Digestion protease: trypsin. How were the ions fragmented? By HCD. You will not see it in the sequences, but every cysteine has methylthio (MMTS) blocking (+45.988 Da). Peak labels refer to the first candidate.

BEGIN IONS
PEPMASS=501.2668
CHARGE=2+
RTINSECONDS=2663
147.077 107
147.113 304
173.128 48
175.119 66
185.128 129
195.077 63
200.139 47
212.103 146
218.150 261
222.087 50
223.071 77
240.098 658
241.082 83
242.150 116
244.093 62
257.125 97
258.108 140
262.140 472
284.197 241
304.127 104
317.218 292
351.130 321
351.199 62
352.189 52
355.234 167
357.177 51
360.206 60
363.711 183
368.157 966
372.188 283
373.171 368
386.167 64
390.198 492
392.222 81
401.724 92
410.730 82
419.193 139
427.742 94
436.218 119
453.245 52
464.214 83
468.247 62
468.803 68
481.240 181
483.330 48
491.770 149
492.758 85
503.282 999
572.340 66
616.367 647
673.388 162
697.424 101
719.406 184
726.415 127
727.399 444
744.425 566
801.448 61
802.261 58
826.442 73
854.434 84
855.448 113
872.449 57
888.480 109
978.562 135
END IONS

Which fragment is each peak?
ion	m/z
y1 +K	147.113
y2 +D	262.140
y3 +Q	390.198
y4 +L	503.282
y5 +L	616.367
y6 +Q	744.425
b2 +EQ	258.108
b3 +Q	386.167
y3-H2O	372.188
y3-NH3	373.171
y6-H2O	726.415
y6-NH3	727.399
y6-H2O(2+)	363.711
y7-H2O(2+)	427.742
b2-H2O	240.098
b2-NH3	241.082
b3-H2O	368.157
b4-H2O	481.240
precursor-NH3(2+)	492.758
int(QL)	242.150
int(QD)	244.093
int(QQ)	257.125
int(QLL)	355.234
int(LQD)	357.177

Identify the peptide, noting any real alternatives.
EQQLLQDK - 99%

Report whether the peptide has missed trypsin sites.
No site was missed.

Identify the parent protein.
Arginine/serine-rich protein PNISR (Pnisr, A2AJT4), residues 432 to 439.

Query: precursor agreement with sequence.
Using the theoretical m/z of 501.2667, one obtains an error of +0.1 ppm.